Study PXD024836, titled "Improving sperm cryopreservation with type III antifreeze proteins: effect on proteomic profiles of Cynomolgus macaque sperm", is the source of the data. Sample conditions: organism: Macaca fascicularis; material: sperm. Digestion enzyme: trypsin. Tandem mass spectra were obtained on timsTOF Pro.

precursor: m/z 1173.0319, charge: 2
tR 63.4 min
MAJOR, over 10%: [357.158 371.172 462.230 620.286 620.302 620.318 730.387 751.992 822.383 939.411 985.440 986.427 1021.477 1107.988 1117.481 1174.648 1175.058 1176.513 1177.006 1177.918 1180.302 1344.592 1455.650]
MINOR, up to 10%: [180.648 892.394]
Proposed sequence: LPC[Carbamidomethyl]VFIC[Carbamidomethyl]ENNLYAMGTSAER
Probability: 90%
Mods: carbamidomethylation on C3 and carbamidomethylation on C7; Calculated mass: 2344.0650 Da; Precursor mass error: -6.7 ppm; Intensity explained: 43%; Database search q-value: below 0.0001; Neutral mass: 2344.049 Da; Order not fixed by the main ion series: L1-C3, V4-I6, E8-L11, A13-M14, G15-T16, S17-R20
Peak labels: 357.158 int. PC[Carbamidomethyl]V; 371.172 b3; 462.230 y4; 620.302 y6; 730.387 b6; 822.383 y8; 985.440 y9; 1107.988 y19-NH3^2; 1455.650 y13